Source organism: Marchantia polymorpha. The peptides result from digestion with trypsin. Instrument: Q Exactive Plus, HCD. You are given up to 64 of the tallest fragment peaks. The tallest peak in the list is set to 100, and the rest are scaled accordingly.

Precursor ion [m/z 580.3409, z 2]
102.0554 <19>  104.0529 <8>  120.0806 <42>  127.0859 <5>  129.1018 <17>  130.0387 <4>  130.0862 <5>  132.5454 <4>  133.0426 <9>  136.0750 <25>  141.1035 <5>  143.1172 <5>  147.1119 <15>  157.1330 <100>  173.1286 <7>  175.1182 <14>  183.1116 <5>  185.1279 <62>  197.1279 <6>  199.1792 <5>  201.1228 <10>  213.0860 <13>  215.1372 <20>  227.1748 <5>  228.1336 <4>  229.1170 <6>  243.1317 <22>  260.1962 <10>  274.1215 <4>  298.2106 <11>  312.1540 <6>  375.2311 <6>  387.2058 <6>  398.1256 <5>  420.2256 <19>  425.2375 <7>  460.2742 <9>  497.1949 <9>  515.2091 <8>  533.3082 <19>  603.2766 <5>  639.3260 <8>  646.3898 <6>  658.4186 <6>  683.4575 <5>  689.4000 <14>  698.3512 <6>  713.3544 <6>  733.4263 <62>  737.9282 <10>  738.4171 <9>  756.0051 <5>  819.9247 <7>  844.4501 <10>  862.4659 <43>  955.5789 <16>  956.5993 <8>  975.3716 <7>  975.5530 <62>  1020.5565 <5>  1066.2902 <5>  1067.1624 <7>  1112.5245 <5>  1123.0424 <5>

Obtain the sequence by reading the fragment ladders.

A precursor at m/z 580.3409 with charge 2+ means a neutral mass of 1158.667 Da.

Beginning at water plus a proton (19.018), read the y ions from the C-terminus:
y1 147.1119: +128.0941 = K
y2 260.1962: +113.0843 = L/I
y3 420.2256: +160.0294 = C(+57.02)
y4 533.3082: +113.0826 = L/I
y5 646.3898: +113.0816 = L/I
y6 733.4263: +87.0365 = S
y7 862.4659: +129.0396 = E
y8 975.5530: +113.0871 = L/I
Going from the last y ion to the whole peptide (MH+): 184.12 = maybe A + L/I; order not shown

Starting from a proton (1.007), the b series reads from the N-terminus:
b2 185.1279: +184.1206 = maybe A + L/I; order not shown
b3 298.2106: +113.0827 = L/I

Putting the steps together: [184.1206 Da]LESLLC(cam)LK. This is not a full sequence. L stands for leucine or isoleucine, which have the same mass.

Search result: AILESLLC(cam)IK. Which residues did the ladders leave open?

- AI: calculated 184.121, observed 184.1206
Calculated mass 1158.668 Da; observed 1158.667 Da.

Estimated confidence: very high
Fragment assignments: 157.1330 [a2], 185.1279 [b2], 975.5530 [y8], 733.4263 [y6], 862.4659 [y7], 243.1317 [int. LE], 215.1372 [int. LE-28], 102.0554 [imm E], 533.3082 [y4], 420.2256 [y3], 129.1018 [y1-18], 147.1119 [y1], 298.2106 [b3], 260.1962 [y2], 201.1228 [int. SL], 844.4501 [y7-18], 133.0426 [imm C(cam)], 173.1286 [int. SL-28], 646.3898 [y5], 387.2058 [int. LLC(cam)], 183.1116 [int. SL-18], 199.1792 [int. IL-28], 130.0862 [y1-17], 227.1748 [int. IL], 274.1215 [int. LC(cam)]